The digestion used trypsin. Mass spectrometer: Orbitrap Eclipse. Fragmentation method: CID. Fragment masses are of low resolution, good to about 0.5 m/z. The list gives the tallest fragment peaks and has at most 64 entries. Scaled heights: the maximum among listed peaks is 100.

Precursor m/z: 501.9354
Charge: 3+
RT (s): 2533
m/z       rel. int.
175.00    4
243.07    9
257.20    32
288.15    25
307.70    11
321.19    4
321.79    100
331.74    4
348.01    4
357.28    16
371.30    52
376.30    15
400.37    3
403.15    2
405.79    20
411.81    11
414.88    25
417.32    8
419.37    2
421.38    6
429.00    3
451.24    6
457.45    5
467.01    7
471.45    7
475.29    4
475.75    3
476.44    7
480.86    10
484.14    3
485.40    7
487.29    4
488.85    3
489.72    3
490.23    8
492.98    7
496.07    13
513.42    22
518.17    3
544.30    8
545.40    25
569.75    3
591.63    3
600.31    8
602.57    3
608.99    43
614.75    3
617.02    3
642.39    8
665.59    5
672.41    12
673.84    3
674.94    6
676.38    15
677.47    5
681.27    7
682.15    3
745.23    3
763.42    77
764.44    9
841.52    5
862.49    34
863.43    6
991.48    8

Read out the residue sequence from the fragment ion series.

Since the precursor at m/z 501.9354 has charge 3+, its neutral mass is 1502.784 Da.

y ladder from the C-terminus, baseline water + proton = 19.018:
y2 288.15: +269.13 = a gap that could be L/I + R
y3 417.32: +129.17 = E
y4 545.40: +128.08 = Q
y5 676.38: +130.98 = M
y6 763.42: +87.04 = S
y7 862.49: +99.07 = V
y8 991.48: +128.99 = E
What remains between the final y ion and the whole peptide (MH+)? 512.31 = a gap that could be A + H, after taking off the terminal +304.21

b series read N-terminus first; origin at a proton (1.007):
b1 376.30: +375.29 = A with the terminal +304.21
b2 513.42: +137.12 = H
b3 642.39: +128.97 = E

Reading, N- to C-terminus: (tmtpro)-AHEVSMQE[269.13] (unresolved stretches are given as masses).

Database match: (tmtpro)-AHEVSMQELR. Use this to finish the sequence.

- LR: calculated 269.185, observed 269.13
Peptide mass: 1502.784 Da (calculated).

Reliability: 99%
Fragment assignments: 288.15 = y2, 417.32 = y3, 545.40 = y4, 676.38 = y5, 763.42 = y6, 862.49 = y7, 991.48 = y8, 376.30 = b1, 513.42 = b2, 257.20 = b2²⁺, 642.39 = b3, 321.79 = b3²⁺, 371.30 = b4²⁺, 414.88 = b5²⁺, 544.30 = b7²⁺, 608.99 = b8²⁺, 665.59 = b9²⁺, 405.79 = b5-H2O²⁺, 485.40 = a2, 677.47 = y5 iso1, 764.44 = y6 iso1, 863.43 = y7 iso1